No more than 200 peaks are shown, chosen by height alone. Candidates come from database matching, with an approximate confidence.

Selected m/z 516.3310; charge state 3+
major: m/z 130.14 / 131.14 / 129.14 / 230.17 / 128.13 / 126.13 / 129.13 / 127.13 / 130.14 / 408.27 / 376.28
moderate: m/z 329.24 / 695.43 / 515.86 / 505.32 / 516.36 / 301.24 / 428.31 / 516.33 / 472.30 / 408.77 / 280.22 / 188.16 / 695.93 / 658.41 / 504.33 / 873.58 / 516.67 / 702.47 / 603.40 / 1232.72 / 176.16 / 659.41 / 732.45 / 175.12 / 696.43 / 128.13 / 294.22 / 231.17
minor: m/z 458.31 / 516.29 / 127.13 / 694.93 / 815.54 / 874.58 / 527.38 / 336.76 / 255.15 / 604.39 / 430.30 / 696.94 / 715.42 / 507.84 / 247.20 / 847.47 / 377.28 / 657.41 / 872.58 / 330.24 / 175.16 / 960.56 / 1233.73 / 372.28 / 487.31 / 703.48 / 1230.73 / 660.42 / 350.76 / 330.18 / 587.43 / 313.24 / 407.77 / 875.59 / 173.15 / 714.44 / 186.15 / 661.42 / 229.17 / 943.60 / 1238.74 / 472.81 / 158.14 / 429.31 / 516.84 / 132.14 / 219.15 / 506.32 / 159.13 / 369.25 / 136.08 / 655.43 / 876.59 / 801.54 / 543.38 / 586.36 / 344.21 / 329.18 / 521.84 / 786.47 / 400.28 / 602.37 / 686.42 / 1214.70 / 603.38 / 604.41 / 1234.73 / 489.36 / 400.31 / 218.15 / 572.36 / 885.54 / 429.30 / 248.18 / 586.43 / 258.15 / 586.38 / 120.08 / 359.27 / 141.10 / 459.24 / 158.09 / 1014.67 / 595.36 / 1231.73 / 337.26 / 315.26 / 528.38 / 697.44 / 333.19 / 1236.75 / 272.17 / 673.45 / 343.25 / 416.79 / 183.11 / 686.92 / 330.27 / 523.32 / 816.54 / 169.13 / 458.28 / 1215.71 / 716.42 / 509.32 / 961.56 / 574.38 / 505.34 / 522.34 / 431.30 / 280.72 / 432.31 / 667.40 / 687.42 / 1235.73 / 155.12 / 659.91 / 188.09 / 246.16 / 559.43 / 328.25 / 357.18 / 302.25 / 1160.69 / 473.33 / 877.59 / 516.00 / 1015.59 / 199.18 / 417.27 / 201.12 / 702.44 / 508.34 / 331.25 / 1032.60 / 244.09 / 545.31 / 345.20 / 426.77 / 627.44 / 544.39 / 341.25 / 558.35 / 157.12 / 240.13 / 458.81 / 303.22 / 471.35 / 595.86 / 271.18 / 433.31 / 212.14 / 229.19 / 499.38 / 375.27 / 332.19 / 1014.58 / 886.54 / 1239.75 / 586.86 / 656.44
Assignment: [TMT6plex]-K[TMT6plex]LDQVEK[TMT6plex] (confidence 99%)
Modifications: a TMT 6/10/11-plex tag on the N-terminus, a TMT 6/10/11-plex tag on K1 and a TMT 6/10/11-plex tag on K7
Calculated monoisotopic mass: 1545.9699 Da
Error: +0.8 ppm
Share of listed intensity explained: 68%
Backbone bonds with an ion: 6 of 6
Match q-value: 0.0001
Protein: ATP synthase peripheral stalk subunit OSCP, mitochondrial (Atp5po, Q9DB20)
Protein's organism: Mus musculus
Precursor neutral mass: 1545.971 Da
Order not shown by the fragments: none
Fragment ions:
- reporter ion, 126.13
- reporter ion, 127.13
- reporter ion, 127.13
- reporter ion, 128.13
- reporter ion, 128.13
- reporter ion, 129.13
- reporter ion, 129.14
- reporter ion, 130.14
- reporter ion, 130.14
- reporter ion, 131.14
- reporter ion iso1, 132.14
- intact tag, 230.17
- intact tag iso1, 231.17
- b1(2+), 294.22
- b2(2+), 350.76
- int LDQ, 357.18
- y1, 376.28
- y1 iso1, 377.28
- b3(2+), 408.27
- b3(2+) iso1, 408.77
- b4(2+), 472.30
- b4(2+) iso1, 472.81
- y2-H2O, 487.31
- y2, 505.32
- y2 iso1, 506.32
- p(3+), 516.33
- p(3+) iso1, 516.67
- b5(2+), 521.84
- b5(2+) iso1, 522.34
- a1, 559.43
- b6(2+), 586.36
- y3-H2O, 586.38
- b6(2+) iso1, 586.86
- b1, 587.43
- y3, 604.39
- y4-H2O, 714.44
- y4-NH3, 715.42
- y4-NH3 iso1, 716.42
- y4, 732.45
- b3, 815.54
- b3 iso1, 816.54
- y5, 847.47
- b4, 943.60
- y6, 960.56
- y6 iso1, 961.56

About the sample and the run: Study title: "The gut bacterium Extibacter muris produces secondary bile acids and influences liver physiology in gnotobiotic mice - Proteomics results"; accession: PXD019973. In terms of species, the sample is from Mus musculus. Sample conditions: material: liver. Peptides were produced with trypsin as the protease. Spectra were acquired on Q Exactive HF.